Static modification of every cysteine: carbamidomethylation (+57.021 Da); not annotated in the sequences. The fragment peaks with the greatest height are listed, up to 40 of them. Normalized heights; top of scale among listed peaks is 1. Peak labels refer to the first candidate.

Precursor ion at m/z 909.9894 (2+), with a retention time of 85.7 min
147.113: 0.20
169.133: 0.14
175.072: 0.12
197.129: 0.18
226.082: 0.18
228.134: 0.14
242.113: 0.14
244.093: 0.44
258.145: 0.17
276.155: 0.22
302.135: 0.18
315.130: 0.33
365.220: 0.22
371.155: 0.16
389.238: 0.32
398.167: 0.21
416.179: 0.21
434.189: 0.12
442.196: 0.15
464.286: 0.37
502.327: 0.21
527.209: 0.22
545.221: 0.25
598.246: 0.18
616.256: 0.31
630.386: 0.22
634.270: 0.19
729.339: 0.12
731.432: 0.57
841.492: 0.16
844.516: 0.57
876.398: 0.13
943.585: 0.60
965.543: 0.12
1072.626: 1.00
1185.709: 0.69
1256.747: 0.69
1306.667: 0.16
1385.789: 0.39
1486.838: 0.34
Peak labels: 147.11 y1, 175.07 b2, 244.09 b3-H2O, 258.15 y2-H2O, 276.16 y2, 302.14 internal ATE, 315.13 b4-H2O, 389.24 y3, 416.18 b5-H2O, 434.19 b5, 502.33 y4, 545.22 b6-H2O, 616.26 b7-H2O, 630.39 y5, 634.27 b7, 729.34 b8-H2O, 731.43 y6, 844.52 y7, 876.40 b9, 943.59 y8, 1072.63 y9, 1185.71 y10, 1256.75 y11, 1385.79 y12, 1486.84 y13
Potential peptides: {"SSSATEALEVITQLLEK": "99%"}
Share of listed intensity explained: 76%
Organism: Psylliodes chrysocephalus
Measured neutral mass: 1817.964 Da
Residues whose order the peaks leave open: S3-A4

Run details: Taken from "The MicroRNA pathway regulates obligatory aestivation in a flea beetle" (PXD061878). The sample was taken from Psylliodes chrysocephalus. Recorded for this sample: material: whole body, adult females (pool of 4). Digestion protease: trypsin. For these measurements the instrument was Q Exactive and fragmentation was done by HCD.